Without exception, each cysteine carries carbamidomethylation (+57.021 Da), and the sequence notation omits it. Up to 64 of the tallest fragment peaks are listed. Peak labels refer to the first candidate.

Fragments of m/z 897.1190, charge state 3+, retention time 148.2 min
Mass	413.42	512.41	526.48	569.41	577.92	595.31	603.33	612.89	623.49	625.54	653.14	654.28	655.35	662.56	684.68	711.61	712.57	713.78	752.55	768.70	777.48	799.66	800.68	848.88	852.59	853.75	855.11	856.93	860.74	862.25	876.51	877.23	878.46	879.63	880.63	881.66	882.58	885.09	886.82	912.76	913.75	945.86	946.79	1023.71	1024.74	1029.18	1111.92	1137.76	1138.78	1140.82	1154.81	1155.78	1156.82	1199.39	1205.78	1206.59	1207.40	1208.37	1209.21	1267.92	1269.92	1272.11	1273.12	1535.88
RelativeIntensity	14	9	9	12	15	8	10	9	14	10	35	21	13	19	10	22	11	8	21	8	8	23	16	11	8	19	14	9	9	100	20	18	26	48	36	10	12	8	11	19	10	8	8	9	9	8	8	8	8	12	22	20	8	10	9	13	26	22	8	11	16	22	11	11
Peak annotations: 413.42 = y3 | 526.48 = y4 | 577.92 = b10 2+ | 625.54 = b11-H2O 2+ | 768.70 = y12 2+ | 853.75 = y14 2+ | 1272.11 = b21 2+ | 1535.88 = y12
Sequences that fit:
#1 DCLDKSHQGLITSRYFLELQ[+0.9840]HK, probability 90%
Monoisotopic mass: 2688.3330 Da | Mass error: +0.8 ppm | Share of listed intensity explained: 11% | Backbone bonds with an ion: 5 of 21 | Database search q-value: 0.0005 | Organism: Homo sapiens | Residues the ladder does not order: D1-Q8, G9-L10, I11-E18, Q20-H21

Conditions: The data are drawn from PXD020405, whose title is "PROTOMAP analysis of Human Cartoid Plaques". Taxonomy: Homo sapiens. Experimental condition: material: carotid atherosclerotic plaque tissue; clinical group: carotid atherosclerosis; method: SDS-PAGE in-gel tryptic digest, label-free LC-MS/MS; fraction: gel band 9. Protease used: trypsin. Peptide fragmentation: CID. Fragment m/z values are accurate only to about 0.5.